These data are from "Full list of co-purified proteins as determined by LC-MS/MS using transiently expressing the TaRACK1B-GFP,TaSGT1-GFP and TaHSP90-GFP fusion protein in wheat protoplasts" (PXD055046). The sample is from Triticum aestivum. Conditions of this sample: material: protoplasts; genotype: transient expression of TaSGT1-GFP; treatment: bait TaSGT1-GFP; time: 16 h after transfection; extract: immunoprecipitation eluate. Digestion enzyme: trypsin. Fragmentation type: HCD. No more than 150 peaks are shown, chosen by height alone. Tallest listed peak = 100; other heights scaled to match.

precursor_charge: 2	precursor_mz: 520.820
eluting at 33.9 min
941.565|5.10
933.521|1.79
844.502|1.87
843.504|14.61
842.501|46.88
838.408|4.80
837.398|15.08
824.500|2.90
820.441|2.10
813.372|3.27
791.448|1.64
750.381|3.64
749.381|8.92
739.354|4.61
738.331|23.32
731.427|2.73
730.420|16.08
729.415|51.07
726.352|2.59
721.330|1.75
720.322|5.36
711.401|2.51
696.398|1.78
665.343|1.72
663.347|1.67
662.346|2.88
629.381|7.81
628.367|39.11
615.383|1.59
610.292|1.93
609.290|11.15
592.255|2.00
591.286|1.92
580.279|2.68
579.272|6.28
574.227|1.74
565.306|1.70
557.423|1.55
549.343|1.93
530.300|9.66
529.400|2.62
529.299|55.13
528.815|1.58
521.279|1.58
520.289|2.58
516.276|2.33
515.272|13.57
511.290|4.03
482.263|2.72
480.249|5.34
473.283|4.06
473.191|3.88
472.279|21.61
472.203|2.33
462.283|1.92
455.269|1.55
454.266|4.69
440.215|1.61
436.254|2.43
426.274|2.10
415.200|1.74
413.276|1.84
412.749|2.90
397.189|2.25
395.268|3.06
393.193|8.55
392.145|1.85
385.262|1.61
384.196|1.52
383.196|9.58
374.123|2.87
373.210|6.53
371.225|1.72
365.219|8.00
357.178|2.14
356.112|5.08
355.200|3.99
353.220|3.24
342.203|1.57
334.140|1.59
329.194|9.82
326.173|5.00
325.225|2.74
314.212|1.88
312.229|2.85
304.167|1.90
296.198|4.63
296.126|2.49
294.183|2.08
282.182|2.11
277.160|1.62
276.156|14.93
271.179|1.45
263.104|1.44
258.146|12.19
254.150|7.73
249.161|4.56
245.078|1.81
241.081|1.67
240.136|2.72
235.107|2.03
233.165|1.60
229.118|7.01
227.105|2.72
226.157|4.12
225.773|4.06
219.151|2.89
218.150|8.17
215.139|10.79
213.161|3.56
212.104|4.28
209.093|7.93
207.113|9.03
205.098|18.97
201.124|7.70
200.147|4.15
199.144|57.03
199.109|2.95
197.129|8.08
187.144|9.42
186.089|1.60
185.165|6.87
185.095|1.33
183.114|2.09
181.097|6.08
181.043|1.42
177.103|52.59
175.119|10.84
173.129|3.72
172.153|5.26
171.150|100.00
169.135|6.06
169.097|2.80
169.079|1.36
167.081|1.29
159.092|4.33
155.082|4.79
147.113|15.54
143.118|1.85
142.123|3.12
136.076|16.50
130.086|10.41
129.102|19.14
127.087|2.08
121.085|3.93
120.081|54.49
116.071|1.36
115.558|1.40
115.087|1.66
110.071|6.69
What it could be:
#1 VVITVGPVEK (99%)
PTMs: none
Explained peaks:
- internal GP-CO, 127.087
- y1-H2O, 129.102
- y1-NH3, 130.086
- y1, 147.113
- internal GP, 155.082
- internal PV-CO, 169.135
- a2, 171.150
- a2+i, 172.153
- internal TV-CO, 173.129
- internal TV-H2O, 183.114
- internal VI-CO, 185.165
- internal IT-CO, 187.144
- internal PV, 197.129
- b2, 199.144
- b2+i, 200.147
- internal TV, 201.124
- internal VI, 213.161
- internal IT, 215.139
- internal VE, 229.118
- internal VGP, 254.150
- y2-H2O, 258.146
- y2, 276.156
- y2+i, 277.160
- b3, 312.229
- internal PVE, 326.173
- internal VGPV, 353.220
- internal TVGP, 355.200
- internal GPVE, 383.196
- internal GPVE+i, 384.196
- b4-H2O, 395.268
- y8-H2O^2, 412.749
- b4, 413.276
- y4-H2O, 454.266
- y4-H2O+i, 455.269
- y9-H2O^2, 462.283
- y4, 472.279
- y4+i, 473.283
- y5-H2O, 511.290
- y5, 529.299
- y5+i, 530.300
- y6, 628.367
- y7-H2O, 711.401
- y7, 729.415
- y7+i, 730.420
- y7+2i, 731.427
- y8, 842.501
- y8+i, 843.504
- y8+2i, 844.502
- y9, 941.565
Likely interfering peptide: GFVEEDFAK/2 at m/z 521.25, with b2 205.098, y2 218.150, b3 304.167, y3 365.219, y4 480.249, y5 609.290, y6 738.331, y7 837.398